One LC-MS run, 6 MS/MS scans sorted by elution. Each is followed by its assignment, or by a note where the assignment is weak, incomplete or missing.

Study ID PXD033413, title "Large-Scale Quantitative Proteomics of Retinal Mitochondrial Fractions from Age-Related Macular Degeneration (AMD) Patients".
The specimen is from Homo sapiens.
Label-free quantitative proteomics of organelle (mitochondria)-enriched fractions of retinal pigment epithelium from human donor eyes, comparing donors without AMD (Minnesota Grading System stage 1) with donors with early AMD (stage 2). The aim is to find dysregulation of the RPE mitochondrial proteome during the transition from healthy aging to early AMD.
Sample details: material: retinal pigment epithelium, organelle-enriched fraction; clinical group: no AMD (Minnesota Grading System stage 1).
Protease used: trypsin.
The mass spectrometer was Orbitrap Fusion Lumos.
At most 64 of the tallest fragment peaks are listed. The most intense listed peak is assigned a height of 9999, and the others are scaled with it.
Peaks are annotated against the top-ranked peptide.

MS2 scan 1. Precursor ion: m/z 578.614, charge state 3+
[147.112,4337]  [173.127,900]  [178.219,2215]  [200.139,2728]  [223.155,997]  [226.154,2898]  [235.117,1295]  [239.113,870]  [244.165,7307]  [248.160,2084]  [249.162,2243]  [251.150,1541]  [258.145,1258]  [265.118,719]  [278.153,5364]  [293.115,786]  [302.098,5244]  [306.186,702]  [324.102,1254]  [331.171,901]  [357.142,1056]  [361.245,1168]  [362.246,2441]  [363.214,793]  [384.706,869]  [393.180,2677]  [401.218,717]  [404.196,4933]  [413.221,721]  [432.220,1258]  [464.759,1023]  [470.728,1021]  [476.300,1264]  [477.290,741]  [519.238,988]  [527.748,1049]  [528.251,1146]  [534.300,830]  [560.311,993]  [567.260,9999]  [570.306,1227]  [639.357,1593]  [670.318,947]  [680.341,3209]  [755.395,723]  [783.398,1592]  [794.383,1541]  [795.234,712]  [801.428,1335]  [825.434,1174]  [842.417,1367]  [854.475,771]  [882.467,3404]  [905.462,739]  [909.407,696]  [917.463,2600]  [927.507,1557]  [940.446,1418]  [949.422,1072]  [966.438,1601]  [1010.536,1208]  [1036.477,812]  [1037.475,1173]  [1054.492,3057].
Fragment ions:
147.112  y1
244.165  y2
404.196  y3
567.260  y4
680.341  y5
794.383  y6
909.407  y7
966.438  y8
226.154  b2
363.214  b3
476.300  b4
639.357  b5
384.706  b6^2
825.434  b7
413.221  b7^2
940.446  b8
470.728  b8^2
1054.492  b9
527.748  b9^2
949.422  y8-17
1036.477  b9-18
1037.475  b9-17
519.238  b9-17^2
223.155  int(HL-28)
235.117  int(PH)
251.150  int(HL)
302.098  int(EGD)
324.102  int(YC[Carbamidomethyl])
528.251  b9^2 isotope
Top candidate: KPHLYEGDNLYC[Carbamidomethyl]PK 0.99
Modifications: carbamidomethylation on C12
Protein: Tetratricopeptide repeat protein 7A (TTC7A, Q9ULT0)
Taxon: Homo sapiens

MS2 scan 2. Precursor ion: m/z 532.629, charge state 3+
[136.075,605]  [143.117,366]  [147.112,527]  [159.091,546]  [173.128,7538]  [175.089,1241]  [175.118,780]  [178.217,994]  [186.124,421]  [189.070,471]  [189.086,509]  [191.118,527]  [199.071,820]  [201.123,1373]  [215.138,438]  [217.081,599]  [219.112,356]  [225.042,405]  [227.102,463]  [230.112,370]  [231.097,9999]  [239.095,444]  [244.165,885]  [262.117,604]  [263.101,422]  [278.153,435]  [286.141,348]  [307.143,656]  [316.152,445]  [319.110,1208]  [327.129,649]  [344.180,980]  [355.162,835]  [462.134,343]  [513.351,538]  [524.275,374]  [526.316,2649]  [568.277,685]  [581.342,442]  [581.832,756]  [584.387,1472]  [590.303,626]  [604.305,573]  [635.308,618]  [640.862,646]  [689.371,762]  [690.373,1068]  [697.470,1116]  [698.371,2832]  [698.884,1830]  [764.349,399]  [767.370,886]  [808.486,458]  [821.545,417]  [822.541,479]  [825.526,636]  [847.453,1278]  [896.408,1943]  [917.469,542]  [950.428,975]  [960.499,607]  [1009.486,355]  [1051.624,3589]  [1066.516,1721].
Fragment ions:
147.112  y1
244.165  y2
513.351  y4
584.387  y5
697.470  y6
825.526  y7
1051.624  y9
526.316  y9^2
640.862  y11^2
201.123  b2
316.152  b3
581.342  y10-18^2
581.832  y10-17^2
689.371  y12-18^2
173.128  a2
189.086  int(DT-28)
199.071  int(DT-18)
217.081  int(DT)
227.102  int(PE)
230.112  int(TQ)
355.162  int(QPE)
Top candidate: SLDTQPEQLALRPK 0.99
Modifications: none
Protein: Apoptosis-inducing factor 3 (AIFM3, Q96NN9)
Taxon: Homo sapiens

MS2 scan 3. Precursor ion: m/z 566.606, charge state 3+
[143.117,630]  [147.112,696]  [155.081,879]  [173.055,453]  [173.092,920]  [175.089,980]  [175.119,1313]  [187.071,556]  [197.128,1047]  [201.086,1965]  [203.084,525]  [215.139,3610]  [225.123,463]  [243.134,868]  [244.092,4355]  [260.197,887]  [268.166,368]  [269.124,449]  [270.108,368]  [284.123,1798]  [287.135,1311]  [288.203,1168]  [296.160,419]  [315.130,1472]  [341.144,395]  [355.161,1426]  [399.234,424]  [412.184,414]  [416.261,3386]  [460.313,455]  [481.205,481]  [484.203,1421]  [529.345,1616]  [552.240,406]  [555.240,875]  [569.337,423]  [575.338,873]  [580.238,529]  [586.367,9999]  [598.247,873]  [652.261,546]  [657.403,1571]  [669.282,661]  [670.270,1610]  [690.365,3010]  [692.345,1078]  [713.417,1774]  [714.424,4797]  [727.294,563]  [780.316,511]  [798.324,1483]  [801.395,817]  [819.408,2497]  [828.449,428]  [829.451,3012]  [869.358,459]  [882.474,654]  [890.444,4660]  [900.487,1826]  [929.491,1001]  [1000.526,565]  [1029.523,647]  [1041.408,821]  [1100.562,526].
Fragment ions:
175.119  y1
288.203  y2
416.261  y3
529.345  y4
586.367  y5
657.403  y6
714.424  y7
829.451  y8
900.487  y9
1029.523  y10
1100.562  y11
692.345  y14^2
244.092  b3
315.130  b4
412.184  b5
598.247  b7
669.282  b8
798.324  b9
869.358  b10
1041.408  b12
399.234  y3-17
569.337  y5-17
882.474  y9-18
580.238  b7-18
780.316  b9-18
287.135  a4
155.081  int(PG)
173.055  int(GD)
173.092  int(EA-28)
187.071  int(DA)
201.086  int(EA)
284.123  int(DAP)
341.144  int(GDAP)
355.161  int(APGE)
484.203  int(PGEAE)
555.240  int(PGEAEA)
Top candidate: AGDAPGEAEADGAGLQLR 0.99
Modifications: none
Protein: Monocarboxylate transporter 3 (SLC16A8, O95907)
Taxon: Homo sapiens
Probably co-isolated: ELAEDDSILK [z=2] - y1 147.112, b2 243.134, y2 260.197, y4 460.313, y5 575.338, y6 690.365, y7 819.408, y8 890.444

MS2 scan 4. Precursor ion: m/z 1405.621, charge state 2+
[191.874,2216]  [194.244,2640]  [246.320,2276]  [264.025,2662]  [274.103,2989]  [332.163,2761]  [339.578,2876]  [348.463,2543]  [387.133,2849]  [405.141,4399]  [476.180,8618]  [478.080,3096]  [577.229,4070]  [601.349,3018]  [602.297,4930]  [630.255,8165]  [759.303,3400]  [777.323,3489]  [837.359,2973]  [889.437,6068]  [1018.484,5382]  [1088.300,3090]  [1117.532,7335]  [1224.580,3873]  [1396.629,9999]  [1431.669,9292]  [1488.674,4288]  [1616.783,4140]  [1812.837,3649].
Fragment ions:
602.297  y4
889.437  y7
1018.484  y8
1117.532  y9
1431.669  y12
1616.783  y14
274.103  b3
405.141  b4
476.180  b5
577.229  b6
387.133  b4-18
630.255  b7-18
759.303  b8-18
1396.629  prec-18^2
Top candidate: [Acetyl]-SGSMATAEASGSDGKGQEVETSVTYYR 0.90
Modifications: acetylation on the N-terminus
Protein: Cytochrome b5 type B (CYB5B, O43169)
Taxon: Homo sapiens

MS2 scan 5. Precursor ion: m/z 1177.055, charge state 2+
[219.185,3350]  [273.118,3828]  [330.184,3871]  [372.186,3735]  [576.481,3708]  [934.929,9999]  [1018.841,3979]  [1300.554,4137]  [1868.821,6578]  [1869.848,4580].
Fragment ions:
1300.554  y12
1868.821  y17
934.929  y17^2
273.118  b3
372.186  b4
Top candidate: NSAVLPPTC[Carbamidomethyl]LGEEPENTPANSR 0.60

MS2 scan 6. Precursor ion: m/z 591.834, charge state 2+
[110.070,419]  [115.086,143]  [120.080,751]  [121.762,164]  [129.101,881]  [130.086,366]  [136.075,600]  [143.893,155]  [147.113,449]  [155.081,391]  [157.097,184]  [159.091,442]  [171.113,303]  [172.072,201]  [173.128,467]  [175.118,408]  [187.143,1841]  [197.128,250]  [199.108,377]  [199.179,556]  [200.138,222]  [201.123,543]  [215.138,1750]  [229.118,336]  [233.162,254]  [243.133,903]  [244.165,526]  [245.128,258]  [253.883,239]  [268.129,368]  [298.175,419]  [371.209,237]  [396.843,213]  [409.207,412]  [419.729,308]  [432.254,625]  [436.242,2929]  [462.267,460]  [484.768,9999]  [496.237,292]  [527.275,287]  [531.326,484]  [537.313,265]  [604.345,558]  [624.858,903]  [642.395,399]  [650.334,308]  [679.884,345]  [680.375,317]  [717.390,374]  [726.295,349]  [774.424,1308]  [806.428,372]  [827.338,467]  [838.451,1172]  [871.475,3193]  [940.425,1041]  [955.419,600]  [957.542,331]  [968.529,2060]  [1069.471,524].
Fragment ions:
175.118  y1
432.254  y4
531.326  y5
774.424  y7
871.475  y8
436.242  y8^2
968.529  y9
484.768  y9^2
215.138  b2
838.451  b8
197.128  b2-18
187.143  a2
155.081  int(PG)
171.113  int(LG)
173.128  int(SL-28)
201.123  int(SL)
159.091  W immonium
Top candidate: TLPPGWVSLGR 0.99
Modifications: none
Protein: Tripeptidyl-peptidase 1 (TPP1, O14773)
Taxon: Homo sapiens